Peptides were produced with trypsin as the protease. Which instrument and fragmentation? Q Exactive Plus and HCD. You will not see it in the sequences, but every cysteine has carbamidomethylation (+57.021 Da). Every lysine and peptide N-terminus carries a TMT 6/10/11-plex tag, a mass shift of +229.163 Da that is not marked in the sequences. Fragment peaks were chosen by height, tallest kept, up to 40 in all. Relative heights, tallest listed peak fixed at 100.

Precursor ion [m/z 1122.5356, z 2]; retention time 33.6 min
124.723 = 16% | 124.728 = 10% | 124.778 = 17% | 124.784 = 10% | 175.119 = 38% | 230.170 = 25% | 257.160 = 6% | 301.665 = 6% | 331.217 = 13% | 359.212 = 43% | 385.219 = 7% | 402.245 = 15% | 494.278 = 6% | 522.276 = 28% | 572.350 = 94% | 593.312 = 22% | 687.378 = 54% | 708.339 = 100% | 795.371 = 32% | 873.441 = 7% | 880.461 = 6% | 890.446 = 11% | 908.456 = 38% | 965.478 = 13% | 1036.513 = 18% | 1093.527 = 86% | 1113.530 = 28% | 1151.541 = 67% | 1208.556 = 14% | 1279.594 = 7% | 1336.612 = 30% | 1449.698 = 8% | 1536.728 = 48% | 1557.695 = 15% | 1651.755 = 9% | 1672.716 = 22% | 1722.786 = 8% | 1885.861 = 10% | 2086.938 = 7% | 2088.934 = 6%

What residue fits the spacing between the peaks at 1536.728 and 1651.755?
The residue matching the gap of 115.027 is aspartate (D), residue mass 115.027.

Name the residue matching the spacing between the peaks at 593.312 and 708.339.
Delta = 115.027; match: aspartate (D) (residue mass 115.027).

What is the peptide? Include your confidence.
EYADSIGADGYADDAVGAVR - 0.99

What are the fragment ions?
y1 175.119 | whole tag 230.170 | y2-NH3 257.160 | a1 331.217 | b1 359.212 | y4-NH3 385.219 | y4 402.245 | a2 494.278 | b2 522.276 | y6 572.350 | b3 593.312 | y7 687.378 | b4 708.339 | b5 795.371 | y9 873.441 | a6 880.461 | b6-H2O 890.446 | b6 908.456 | b7 965.478 | b8 1036.513 | y11 1093.527 | p-H2O++ 1113.530 | b9 1151.541 | b10 1208.556 | y13 1279.594 | y14 1336.612 | y15 1449.698 | y16 1536.728 | b13 1557.695 | y17 1651.755 | b14 1672.716 | y18 1722.786 | y19 1885.861

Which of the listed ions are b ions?
b1, b2, b3, b4, b5, b6, b7, b8, b9, b10, b13 and b14.